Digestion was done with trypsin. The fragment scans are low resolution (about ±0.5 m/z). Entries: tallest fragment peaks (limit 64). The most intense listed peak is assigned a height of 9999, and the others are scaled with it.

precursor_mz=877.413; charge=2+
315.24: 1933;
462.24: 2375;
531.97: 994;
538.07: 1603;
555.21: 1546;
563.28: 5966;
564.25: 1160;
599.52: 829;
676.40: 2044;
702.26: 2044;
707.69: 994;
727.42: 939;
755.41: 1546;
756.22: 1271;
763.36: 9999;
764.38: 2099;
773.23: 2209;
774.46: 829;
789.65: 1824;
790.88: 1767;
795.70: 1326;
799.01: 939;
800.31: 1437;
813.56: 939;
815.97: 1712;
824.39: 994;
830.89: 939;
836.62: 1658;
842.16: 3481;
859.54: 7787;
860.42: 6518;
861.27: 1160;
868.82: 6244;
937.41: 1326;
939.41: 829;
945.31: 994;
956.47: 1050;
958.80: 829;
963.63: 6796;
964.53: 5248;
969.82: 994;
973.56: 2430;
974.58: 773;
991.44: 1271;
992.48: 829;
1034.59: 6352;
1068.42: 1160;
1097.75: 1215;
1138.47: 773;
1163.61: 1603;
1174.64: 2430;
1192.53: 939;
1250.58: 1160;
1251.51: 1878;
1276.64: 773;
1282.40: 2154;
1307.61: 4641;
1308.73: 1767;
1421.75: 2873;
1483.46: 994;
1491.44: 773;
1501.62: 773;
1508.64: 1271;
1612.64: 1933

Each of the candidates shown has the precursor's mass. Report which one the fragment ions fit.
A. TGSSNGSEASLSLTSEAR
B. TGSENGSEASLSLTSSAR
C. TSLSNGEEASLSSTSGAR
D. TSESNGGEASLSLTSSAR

A

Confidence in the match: 0.99
Matched peaks:
- y7, 763.36
- y9, 963.63
- y10, 1034.59
- p-H2O++, 868.82
- y5, 563.28
- y9 isotope, 964.53
- y13, 1307.61
- y14, 1421.75
- y4, 462.24
- b9-H2O, 773.23
- y7 isotope, 764.38
- y6, 676.40
- b8-H2O, 702.26
- b4-H2O, 315.24
- y13 isotope, 1308.73
- y11, 1163.61
- b11, 991.44
- b16 or y15, 1508.64
- y5 isotope, 564.25
- y12, 1250.58
- b11 isotope, 992.48